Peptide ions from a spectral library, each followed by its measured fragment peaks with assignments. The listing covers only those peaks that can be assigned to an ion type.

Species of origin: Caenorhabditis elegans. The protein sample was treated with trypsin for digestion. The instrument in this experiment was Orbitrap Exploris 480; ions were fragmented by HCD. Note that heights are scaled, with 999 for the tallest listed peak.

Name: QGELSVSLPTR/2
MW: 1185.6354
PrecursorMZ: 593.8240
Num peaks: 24
158.0914 90 a2
168.0762 74 b2-18
169.0602 106 b2-17
173.1274 514 internal LS-28
175.1183 210 y1
183.1109 86 internal LS-18
186.0864 195 b2
201.1223 589 internal LS
297.1177 126 b3-18
298.1009 202 b3-17
300.1906 88 internal LSV
315.1289 279 b3
356.1926 93 y3-17
373.2182 327 y3
410.2027 64 b4-18
411.1872 73 b4-17
498.2176 116 b5-17
573.3331 732 y5
584.8177 999 precursor-18^2+
672.3997 473 y6
759.4308 936 y7
872.5152 329 y8
1001.5610 200 y9
1058.5848 183 y10
Conf.: 0.99

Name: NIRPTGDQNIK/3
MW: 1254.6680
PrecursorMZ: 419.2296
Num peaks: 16
129.1013 624 y1-18
130.0854 288 y1-17
147.1119 462 y1
200.1381 627 a2
260.1960 159 y2
371.1540 107 internal PTGD
374.2388 211 y3
436.7248 280 y8^2+
485.2681 421 y4-17
502.2975 292 y4
506.2623 138 y9-17^2+
514.7747 999 y9^2+
571.3163 439 y10^2+
617.3222 228 y5
674.3436 495 y6
882.4393 165 b8
Conf.: 0.99

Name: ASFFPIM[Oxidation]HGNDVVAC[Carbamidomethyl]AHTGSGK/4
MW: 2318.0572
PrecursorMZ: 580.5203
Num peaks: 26
120.0800 999 Imm-F
129.1014 477 y1-18
130.0853 56 y1-17
131.0806 127 a2
147.1122 132 y1
159.0757 102 b2
207.1115 81 internal SF-28
235.1089 101 internal SF
267.1475 225 internal FF-28
288.1323 224 b3-18
295.1423 56 internal FF
306.1433 82 b3
409.1835 56 y8^2+
444.7013 63 y9^2+
449.2314 88 y5
494.2368 71 y10^2+
495.2323 56 internal PIM[Oxidation]H
586.2919 75 y6
622.9546 243 y18^3+
657.3346 77 y7
671.9774 70 y19^3+
755.3395 84 y15^2+
888.3947 279 y9
933.9218 77 y18^2+
934.4259 97 y18^2+ isotope
998.4601 47 y19-18^2+
Conf.: 0.99

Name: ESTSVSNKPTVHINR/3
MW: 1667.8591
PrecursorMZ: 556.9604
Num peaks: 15
175.1175 346 y1
189.0865 283 a2
199.0707 248 b2-18
270.1532 190 y4^2+
387.1446 127 b4-18
482.7852 137 y8^2+
539.3022 374 y4
550.9479 261 precursor-18^3+
551.2722 174 precursor-17^3+
583.3237 716 y10^2+
632.8492 231 y11^2+
676.3757 325 y12^2+
717.8807 139 y13-18^2+
718.3709 152 y13-17^2+
836.4691 999 y7
Conf.: 0.99

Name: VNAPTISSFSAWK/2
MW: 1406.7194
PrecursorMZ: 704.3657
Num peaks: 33
120.0801 162 Imm-F
129.1012 146 y1-18
141.1017 60 internal AP-28
147.1117 134 y1
158.0911 43 internal NA-28
159.0750 128 internal SA
159.0900 50 Imm-W
169.0959 127 internal AP
181.0959 56 internal PT-18
186.0872 74 internal NA
186.1220 96 a2
197.0906 116 b2-17
199.1070 97 internal PT
201.1210 37 internal IS
214.1173 999 b2
268.1292 38 b3-17
270.1442 53 internal APT
285.1549 260 b3
333.1901 72 y2
404.2303 41 y3
491.2605 80 y4
504.7606 71 y9-18^2+
562.2897 501 y10^2+
597.8090 71 y11^2+
638.3254 47 y5
725.3578 140 y6
812.3917 489 y7
925.4678 235 y8
1008.5010 41 y9-18
1026.5264 285 y9
1105.5692 55 y10-18
1123.5734 784 y10
1194.6042 206 y11
Conf.: 0.99